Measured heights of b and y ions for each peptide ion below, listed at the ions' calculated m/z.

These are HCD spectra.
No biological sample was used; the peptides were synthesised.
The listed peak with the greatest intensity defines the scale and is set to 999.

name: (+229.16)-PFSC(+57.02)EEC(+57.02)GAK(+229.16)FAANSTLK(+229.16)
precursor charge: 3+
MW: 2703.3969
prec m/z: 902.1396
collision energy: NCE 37
376.276 / 999 (y1+)
474.291 / 220 (b2+)
489.360 / 300 (y2+)
561.323 / 220 (b3+)
590.407 / 230 (y3+)
677.440 / 260 (y4+)
719.445 / 80 (y9++)
721.354 / 110 (b4+)
754.964 / 90 (y10++)
791.482 / 290 (y5+)
812.897 / 470 (b10++)
850.397 / 250 (b5+)
862.520 / 280 (y6+)
863.490 / 320 (y12++)
886.431 / 320 (b11++)
921.950 / 300 (b12++)
933.557 / 270 (y7+)
957.468 / 140 (b13++)
979.439 / 160 (b6+)
1014.490 / 120 (b14++)
1072.548 / 90 (y15++)
1080.625 / 280 (y8+)

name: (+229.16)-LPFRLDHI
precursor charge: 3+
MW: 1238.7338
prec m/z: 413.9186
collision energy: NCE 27
132.102 / 120 (y1+)
269.161 / 30 (y2+)
343.254 / 90 (b1+)
372.242 / 20 (b4++)
384.188 / 20 (y3+)
449.251 / 40 (y7++)
486.297 / 999 (b6++)
497.272 / 10 (y4+)
554.827 / 819 (b7++)
587.375 / 10 (b3+)
897.494 / 10 (y7+)

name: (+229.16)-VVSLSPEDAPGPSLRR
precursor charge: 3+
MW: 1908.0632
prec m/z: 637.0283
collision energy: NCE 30
175.119 / 70 (y1+)
314.698 / 20 (y5++)
329.239 / 60 (b1+)
343.209 / 20 (y6++)
391.735 / 200 (y7++)
427.254 / 999 (y8++)
428.307 / 40 (b2+)
484.767 / 90 (y9++)
515.339 / 40 (b3+)
597.815 / 50 (y11++)
628.423 / 90 (b4+)
641.331 / 20 (y12++)
685.410 / 30 (y6+)
715.455 / 250 (b5+)
741.389 / 30 (y14++)
782.463 / 80 (y7+)
790.923 / 80 (y15++)
853.500 / 40 (y8+)
867.983 / 70 (b15++)
941.551 / 50 (b7+)
1056.578 / 380 (b8+)
1127.615 / 70 (b9+)

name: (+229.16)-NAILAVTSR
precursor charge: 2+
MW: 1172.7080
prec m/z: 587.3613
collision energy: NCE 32
175.119 / 559 (y1+)
262.151 / 90 (y2+)
344.213 / 430 (b1+)
363.199 / 70 (y3+)
415.250 / 450 (b2+)
462.267 / 70 (y4+)
528.334 / 639 (b3+)
533.304 / 230 (y5+)
641.418 / 659 (b4+)
646.388 / 380 (y6+)
712.456 / 999 (b5+)
759.472 / 330 (y7+)
811.524 / 579 (b6+)
830.509 / 440 (y8+)
912.572 / 210 (b7+)
999.604 / 140 (b8+)

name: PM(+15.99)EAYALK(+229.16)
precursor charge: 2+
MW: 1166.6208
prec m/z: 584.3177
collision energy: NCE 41
245.095 / 709 (b2+)
374.138 / 370 (b3+)
376.276 / 999 (y1+)
445.175 / 140 (b4+)
489.360 / 639 (y2+)
560.397 / 719 (y3+)
723.460 / 480 (y4+)
794.497 / 270 (y5+)
923.540 / 170 (y6+)

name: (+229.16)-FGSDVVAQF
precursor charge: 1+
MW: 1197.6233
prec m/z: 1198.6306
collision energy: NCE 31
377.239 / 80 (b1+)
434.260 / 50 (b2+)
521.292 / 50 (b3+)
636.319 / 999 (b4+)
735.387 / 569 (b5+)
834.456 / 539 (b6+)
905.493 / 320 (b7+)
1033.552 / 170 (b8+)

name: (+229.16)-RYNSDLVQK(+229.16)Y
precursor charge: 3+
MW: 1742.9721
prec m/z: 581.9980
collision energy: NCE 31
182.081 / 60 (y1+)
193.639 / 20 (b1++)
433.222 / 999 (b5++)
489.764 / 250 (b6++)
539.339 / 210 (y2+)
603.327 / 160 (b8++)
667.398 / 440 (y3+)
766.466 / 190 (y4+)
865.437 / 160 (b5+)
879.550 / 270 (y5+)
978.521 / 120 (b6+)
1077.589 / 80 (b7+)

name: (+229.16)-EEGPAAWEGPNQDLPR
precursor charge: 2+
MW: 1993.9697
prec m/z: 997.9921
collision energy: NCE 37
175.119 / 300 (y1+)
272.172 / 380 (y2+)
359.213 / 549 (b1+)
385.256 / 999 (y3+)
488.255 / 559 (b2+)
500.283 / 70 (y4+)
545.277 / 330 (b3+)
628.341 / 60 (y5+)
642.330 / 100 (b4+)
713.367 / 460 (b5+)
742.384 / 20 (y6+)
784.404 / 619 (b6+)
839.437 / 120 (y7+)
896.458 / 629 (y8+)
970.483 / 220 (b7+)
1025.501 / 160 (y9+)
1099.526 / 300 (b8+)
1156.547 / 140 (b9+)
1211.580 / 180 (y10+)
1282.617 / 120 (y11+)
1353.655 / 40 (y12+)
1367.643 / 20 (b11+)
1450.707 / 110 (y13+)
1507.729 / 210 (y14+)
1610.728 / 80 (b13+)
1636.771 / 90 (y15+)
1723.812 / 20 (b14+)

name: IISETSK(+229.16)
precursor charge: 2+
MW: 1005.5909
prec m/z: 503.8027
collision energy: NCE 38
227.175 / 240 (b2+)
314.207 / 40 (b3+)
376.276 / 300 (y1+)
463.308 / 420 (y2+)
564.355 / 529 (y3+)
693.398 / 150 (y4+)
780.430 / 999 (y5+)
893.514 / 20 (y6+)

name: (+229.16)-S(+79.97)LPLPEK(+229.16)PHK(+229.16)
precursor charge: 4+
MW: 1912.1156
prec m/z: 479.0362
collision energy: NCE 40
257.171 / 260 (y2++)
305.697 / 160 (y3++)
323.220 / 30 (y4+++)
376.276 / 569 (y1+)
397.169 / 190 (b1+)
398.585 / 160 (y6+++)
484.326 / 240 (y4++)
510.253 / 340 (b2+)
513.335 / 210 (y2+)
548.848 / 130 (y5++)
597.374 / 999 (y6++)
607.305 / 40 (b3+)
610.387 / 360 (y3+)
652.375 / 30 (b7++)
653.916 / 50 (y7++)
720.389 / 80 (b4+)